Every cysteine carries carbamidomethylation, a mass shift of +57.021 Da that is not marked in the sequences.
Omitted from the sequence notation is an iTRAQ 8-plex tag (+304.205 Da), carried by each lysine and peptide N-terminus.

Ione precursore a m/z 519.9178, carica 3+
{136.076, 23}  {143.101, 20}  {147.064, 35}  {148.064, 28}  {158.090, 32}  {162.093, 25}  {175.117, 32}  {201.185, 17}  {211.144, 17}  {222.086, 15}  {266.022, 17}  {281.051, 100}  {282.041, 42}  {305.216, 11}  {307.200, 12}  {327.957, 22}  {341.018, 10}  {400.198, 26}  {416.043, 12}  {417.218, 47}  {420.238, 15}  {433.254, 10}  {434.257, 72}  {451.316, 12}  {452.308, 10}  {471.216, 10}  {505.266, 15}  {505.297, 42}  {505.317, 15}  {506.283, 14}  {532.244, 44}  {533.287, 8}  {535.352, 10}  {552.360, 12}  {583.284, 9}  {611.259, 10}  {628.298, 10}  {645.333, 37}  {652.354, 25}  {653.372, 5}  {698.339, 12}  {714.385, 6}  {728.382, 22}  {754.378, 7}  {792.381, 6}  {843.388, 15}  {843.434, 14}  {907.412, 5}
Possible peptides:
1. EAFNM[Oxidation]IDQNR (confidence 0.99)
Modifications: oxidation on M5 | Elemental formula: C58[13C]7H104N19[15N]O22S | Precursor mass error: -15.7 ppm | Intensity explained: 38% | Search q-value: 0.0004 | Stretches of unproven order: Q8-N9
Fragment matches:
b1	434.257
y3	417.218
y4	532.244
b2	505.297
y5	645.333
y1-NH3	158.090
y1	175.117
y3-NH3	400.198
b3	652.354
int. IDQN	471.216
y5-NH3	628.298
y6	792.381

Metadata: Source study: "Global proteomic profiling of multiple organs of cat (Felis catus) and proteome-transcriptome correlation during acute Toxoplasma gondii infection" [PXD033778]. The specimen is from Felis catus. Sample details: time: 7 days post-infection. Enzyme: trypsin. Spectra from TripleTOF 5600.